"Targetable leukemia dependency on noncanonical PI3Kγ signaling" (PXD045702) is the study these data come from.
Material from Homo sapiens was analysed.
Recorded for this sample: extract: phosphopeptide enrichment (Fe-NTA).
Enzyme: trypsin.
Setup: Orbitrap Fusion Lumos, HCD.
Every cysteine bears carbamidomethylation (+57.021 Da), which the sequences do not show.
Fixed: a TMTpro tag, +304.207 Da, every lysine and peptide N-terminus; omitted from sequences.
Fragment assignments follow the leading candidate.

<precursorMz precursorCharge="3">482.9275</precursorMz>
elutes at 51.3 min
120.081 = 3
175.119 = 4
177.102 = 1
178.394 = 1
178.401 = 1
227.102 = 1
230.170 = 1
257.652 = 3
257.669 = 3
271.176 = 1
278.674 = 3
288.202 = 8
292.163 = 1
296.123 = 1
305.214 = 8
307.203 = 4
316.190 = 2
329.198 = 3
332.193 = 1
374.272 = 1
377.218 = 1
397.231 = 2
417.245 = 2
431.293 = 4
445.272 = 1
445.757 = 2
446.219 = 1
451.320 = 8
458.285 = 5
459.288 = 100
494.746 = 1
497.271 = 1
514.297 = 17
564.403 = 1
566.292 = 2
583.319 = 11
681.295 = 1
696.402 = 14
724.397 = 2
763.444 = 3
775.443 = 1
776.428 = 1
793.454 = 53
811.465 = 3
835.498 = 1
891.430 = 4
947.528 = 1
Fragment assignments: 175.119 (y1); 288.202 (y2); 417.245 (y3); 514.297 (y4); 257.652 (y4^2+); 681.295 (y5); 891.430 (y7); 446.219 (y7^2+); 494.746 (y8^2+); 459.288 (b2); 271.176 (y2-17); 497.271 (y4-17); 583.319 (y5-98); 292.163 (y5-98^2+); 696.402 (y6-98); 793.454 (y7-98); 397.231 (y7-98^2+); 445.757 (y8-98^2+); 947.528 (y9-98); 835.498 (b6-98); 374.272 (a1); 431.293 (a2); 227.102 (int(PE)); 305.214 (cleaved tag)
Candidates, best first: {"PGPPLS[Phospho]PEIR": "99%"}
Modifications: phosphorylation on S6
Precursor mass error: +0.2 ppm
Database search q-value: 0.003
Taxon: Homo sapiens